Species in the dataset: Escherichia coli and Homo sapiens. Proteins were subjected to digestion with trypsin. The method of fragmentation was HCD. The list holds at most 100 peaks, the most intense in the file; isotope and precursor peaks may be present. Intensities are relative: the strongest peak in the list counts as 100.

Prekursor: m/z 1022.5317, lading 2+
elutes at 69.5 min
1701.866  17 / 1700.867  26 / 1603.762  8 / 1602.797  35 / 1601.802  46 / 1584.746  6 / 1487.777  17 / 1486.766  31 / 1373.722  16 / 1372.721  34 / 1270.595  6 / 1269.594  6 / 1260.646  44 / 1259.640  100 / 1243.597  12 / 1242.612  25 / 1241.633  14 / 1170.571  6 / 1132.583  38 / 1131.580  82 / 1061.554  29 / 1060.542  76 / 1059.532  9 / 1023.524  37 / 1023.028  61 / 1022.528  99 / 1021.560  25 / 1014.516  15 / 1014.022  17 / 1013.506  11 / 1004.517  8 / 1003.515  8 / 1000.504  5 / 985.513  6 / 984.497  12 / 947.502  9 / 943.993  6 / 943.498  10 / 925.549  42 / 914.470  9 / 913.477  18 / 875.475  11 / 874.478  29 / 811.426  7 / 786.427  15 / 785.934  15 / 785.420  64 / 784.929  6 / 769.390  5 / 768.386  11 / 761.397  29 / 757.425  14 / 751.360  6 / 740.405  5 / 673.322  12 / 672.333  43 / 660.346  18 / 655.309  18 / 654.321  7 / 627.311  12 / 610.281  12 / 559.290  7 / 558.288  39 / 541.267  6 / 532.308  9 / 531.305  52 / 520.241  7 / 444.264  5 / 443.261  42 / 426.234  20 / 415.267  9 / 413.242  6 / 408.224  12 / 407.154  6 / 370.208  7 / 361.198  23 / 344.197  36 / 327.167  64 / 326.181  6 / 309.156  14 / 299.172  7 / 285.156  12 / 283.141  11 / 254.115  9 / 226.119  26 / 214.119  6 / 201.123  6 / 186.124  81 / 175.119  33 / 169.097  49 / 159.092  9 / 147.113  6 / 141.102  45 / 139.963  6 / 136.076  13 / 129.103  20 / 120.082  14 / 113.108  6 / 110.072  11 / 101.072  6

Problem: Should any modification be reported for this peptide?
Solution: The answer is yes: carbamidomethylation on the N-terminus.

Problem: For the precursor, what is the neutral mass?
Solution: 2043.049 Da, from (m/z − 1.00728) × 2.

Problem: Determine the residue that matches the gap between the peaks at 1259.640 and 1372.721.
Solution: The match is leucine or isoleucine (L/I): gap 113.081, residue mass 113.084.

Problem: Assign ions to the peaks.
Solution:
175.119 → y1
361.198 → y2
531.305 → y4
660.346 → y5
761.397 → y6
874.478 → y7
1003.515 → y8
1060.542 → y9
1131.580 → y10
1259.640 → y11
1372.721 → y12
1486.766 → y13
1601.802 → y14
1700.867 → y15
943.498 → y17++
344.197 → b3
443.261 → b4
558.288 → b5
672.333 → b6
785.420 → b7
913.477 → b8
984.497 → b9
1170.571 → b11
985.513 → y8-H2O
1241.633 → y11-H2O
1242.612 → y11-NH3
1584.746 → y14-NH3
326.181 → b3-H2O
327.167 → b3-NH3
426.234 → b4-NH3
541.267 → b5-NH3
654.321 → b6-H2O
655.309 → b6-NH3
768.386 → b7-NH3
415.267 → a4
757.425 → a7
1014.022 → precursor-NH3++
1022.528 → precursor++
186.124 → internal GK
370.208 → internal IQAG
101.072 → Q immonium
159.092 → W immonium
444.264 → b4 iso1
532.308 → y4 iso1
559.290 → b5 iso1
769.390 → b7-NH3 iso1
786.427 → b7 iso1
875.475 → y7 iso1
943.993 → y17++ iso1
1004.517 → y8 iso1
1014.516 → precursor-NH3++ iso1
1023.028 → precursor++ iso1
1023.524 → precursor++ iso2
1061.554 → y9 iso1
1132.583 → y10 iso1
1260.646 → y11 iso1
1373.722 → y12 iso1
1487.777 → y13 iso1
1602.797 → y14 iso1
1701.866 → y15 iso1

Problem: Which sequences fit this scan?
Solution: [Carbamidomethyl]-TGKVDNIQAGELTEGIWR, fairly confident, 90%

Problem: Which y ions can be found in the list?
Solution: y1, y2, y4, y5, y6, y7, y8, y9, y10, y11, y12, y13, y14, y15 and y17.

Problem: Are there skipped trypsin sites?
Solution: 1, on the C-terminal side of K3.